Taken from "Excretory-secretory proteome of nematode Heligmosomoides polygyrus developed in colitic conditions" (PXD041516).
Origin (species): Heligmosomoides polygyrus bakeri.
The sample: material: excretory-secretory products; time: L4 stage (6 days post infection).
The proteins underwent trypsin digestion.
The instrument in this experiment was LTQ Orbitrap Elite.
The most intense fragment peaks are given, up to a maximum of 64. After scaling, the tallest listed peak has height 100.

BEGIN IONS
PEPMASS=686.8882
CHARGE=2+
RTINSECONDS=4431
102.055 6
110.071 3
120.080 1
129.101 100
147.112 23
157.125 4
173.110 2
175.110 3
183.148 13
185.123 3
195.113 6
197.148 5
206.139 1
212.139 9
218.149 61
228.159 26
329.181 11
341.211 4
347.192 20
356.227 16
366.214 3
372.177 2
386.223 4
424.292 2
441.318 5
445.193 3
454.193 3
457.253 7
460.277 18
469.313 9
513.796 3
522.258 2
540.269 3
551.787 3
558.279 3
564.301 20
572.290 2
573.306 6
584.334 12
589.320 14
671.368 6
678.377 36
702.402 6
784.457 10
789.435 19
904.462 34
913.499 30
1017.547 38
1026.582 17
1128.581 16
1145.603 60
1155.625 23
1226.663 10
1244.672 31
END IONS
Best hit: KVQLDSIEIEAK
Confidence: high
Also possible: none found
Monoisotopic mass: 1371.7609 Da
Share of listed intensity explained: 87%
Protein match: Nucleosome assembly protein 1-like 1 (HPBE_LOCUS6698, A0A183FIH4)
Protein positions: 41-52
Protein's organism: Heligmosomoides polygyrus
Order not fixed by the main ion series: none
Annotation:
  147.112 y1
  218.149 y2
  347.192 y3
  460.277 y4
  589.320 y5
  702.402 y6
  789.435 y7
  904.462 y8
  1017.547 y9
  1145.603 y10
  573.306 y10++
  1244.672 y11
  356.227 b3
  469.313 b4
  584.334 b5
  671.368 b6
  784.457 b7
  913.499 b8
  457.253 b8++
  1026.582 b9
  513.796 b9++
  1155.625 b10
  1226.663 b11
  129.101 y1-H2O
  329.181 y3-H2O
  572.290 y5-NH3
  1128.581 y10-NH3
  564.301 y10-H2O++
  441.318 a4
  678.377 parent-NH3++
  372.177 internal EIE
  445.193 internal DSIE
  102.055 imm. E